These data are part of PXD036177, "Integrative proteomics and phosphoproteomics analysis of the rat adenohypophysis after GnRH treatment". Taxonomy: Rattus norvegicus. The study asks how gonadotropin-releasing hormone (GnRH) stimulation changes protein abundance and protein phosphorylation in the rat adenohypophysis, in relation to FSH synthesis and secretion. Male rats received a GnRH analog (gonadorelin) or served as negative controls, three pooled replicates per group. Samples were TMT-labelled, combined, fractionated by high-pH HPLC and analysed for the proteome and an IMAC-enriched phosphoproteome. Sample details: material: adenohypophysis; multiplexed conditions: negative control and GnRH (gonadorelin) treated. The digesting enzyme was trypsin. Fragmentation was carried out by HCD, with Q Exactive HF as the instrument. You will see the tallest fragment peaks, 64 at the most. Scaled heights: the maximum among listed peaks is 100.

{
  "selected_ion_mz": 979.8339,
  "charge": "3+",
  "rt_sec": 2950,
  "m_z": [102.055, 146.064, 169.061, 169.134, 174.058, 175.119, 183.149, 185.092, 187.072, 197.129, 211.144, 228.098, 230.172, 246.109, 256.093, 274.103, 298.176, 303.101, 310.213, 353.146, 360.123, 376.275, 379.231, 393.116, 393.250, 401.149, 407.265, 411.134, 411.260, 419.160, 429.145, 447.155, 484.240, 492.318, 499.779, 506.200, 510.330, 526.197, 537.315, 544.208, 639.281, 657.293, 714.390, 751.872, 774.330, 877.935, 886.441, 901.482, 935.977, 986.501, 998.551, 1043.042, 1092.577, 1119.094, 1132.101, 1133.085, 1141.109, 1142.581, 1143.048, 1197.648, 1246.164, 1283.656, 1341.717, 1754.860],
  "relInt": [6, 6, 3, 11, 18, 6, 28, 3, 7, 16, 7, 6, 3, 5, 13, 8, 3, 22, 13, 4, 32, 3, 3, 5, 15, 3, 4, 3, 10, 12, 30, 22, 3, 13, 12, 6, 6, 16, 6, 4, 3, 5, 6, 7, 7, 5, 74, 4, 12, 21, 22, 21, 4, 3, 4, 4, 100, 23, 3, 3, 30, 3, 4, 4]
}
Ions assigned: 102.06 is immonium E, 146.06 is a1, 169.06 is int EG-18, 169.13 is int PV-28, 174.06 is b1, 175.12 is y1, 183.15 is int PI-28, 185.09 is int SP, 187.07 is int EG, 197.13 is int PV, 211.14 is int PI, 256.09 is int EGS-18, 274.10 is int EGS, 298.18 is int SPI, 303.10 is b2, 310.21 is int IPV, 360.12 is b3, 407.27 is int PIPV, 411.26 is int PVLT, 419.16 is a4, 429.15 is b4-18, 447.16 is b4, 499.78 is y10^2, 510.33 is int PVLTV, 526.20 is b5-18, 544.21 is b5, 639.28 is b6-18, 657.29 is b6, 714.39 is y8, 751.87 is y14^2, 877.94 is y17-17^2, 886.44 is y17^2, 935.98 is y18^2, 986.50 is y19^2, 998.55 is y10, 1043.04 is y20^2, 1092.58 is y21^2, 1132.10 is y22-18^2, 1141.11 is y22^2, 1197.65 is y23^2, 1246.16 is y24^2, 1754.86 is y17-17
Likeliest peptide: [Acetyl]-MEGSPIPVLTVPTAPYEDQRPTGGGGLR [99%]
Chemical formula: C128H205N35O42S | Calculated monoisotopic mass: 2936.4702 Da | Error: +3.3 ppm | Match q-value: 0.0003 | Protein: Phosphoglucomutase-like protein 5 (Pgm5, D3ZVR9) | Position in protein: 1-28 | Residues whose order the peaks leave open: P12-A14, P15-D18, Q19-R20, P21-L27